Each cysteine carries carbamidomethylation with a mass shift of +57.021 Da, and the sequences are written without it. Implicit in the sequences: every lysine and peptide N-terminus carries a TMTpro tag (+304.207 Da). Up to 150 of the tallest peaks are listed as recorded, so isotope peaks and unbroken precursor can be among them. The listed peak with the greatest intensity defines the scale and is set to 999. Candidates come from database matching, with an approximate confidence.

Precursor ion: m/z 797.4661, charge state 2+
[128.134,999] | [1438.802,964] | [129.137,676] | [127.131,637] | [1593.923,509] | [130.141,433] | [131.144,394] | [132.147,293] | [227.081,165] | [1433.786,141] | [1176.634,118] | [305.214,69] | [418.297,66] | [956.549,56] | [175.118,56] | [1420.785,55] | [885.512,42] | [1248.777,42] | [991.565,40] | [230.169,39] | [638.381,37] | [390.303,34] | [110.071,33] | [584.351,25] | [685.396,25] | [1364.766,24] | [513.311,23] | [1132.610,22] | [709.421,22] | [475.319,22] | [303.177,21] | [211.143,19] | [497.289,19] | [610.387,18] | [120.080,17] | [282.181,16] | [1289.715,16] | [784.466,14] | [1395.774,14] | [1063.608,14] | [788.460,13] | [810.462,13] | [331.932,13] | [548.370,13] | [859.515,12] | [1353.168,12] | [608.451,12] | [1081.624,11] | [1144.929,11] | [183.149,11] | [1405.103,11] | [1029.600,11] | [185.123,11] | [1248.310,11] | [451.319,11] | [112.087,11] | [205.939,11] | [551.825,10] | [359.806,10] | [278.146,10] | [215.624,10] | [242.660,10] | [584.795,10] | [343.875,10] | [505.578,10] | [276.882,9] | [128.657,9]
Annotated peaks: 175.12 y(1); 303.18 y(3); 513.31 y(5); 584.35 y(6); 685.40 y(7); 784.47 y(8); 885.51 y(9); 956.55 y(10); 1176.63 y(12); 418.30 b(1); 475.32 b(2); 638.38 b(3); 709.42 b(4); 810.46 b(5); 1081.62 b(8); 1063.61 b(8)-H2O; 390.30 a(1); 610.39 a(3); 788.46 parent-H2O++; 1593.92 parent; 282.18 int API; 112.09 R-NH3 immonium; 305.21 whole tag; 127.13 tag reporter; 128.13 tag reporter; 129.14 tag reporter; 130.14 tag reporter; 131.14 tag reporter; 132.15 tag reporter
Candidate peptides:
- LGYATVTAPIAGR	secure, 99%
Modified residues: only the fixed ones | Calculated mass: 1592.9211 Da | Mass error: -2.2 ppm | Backbone bonds with an ion: 10 of 12 | Measured neutral mass: 1592.918 Da | Order taken from the database: P9-I10, A11-G12

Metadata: Cleavage enzyme: trypsin. Instrument = Orbitrap Exploris 480. Charge deconvolution was applied to those fragments whose charge was readable.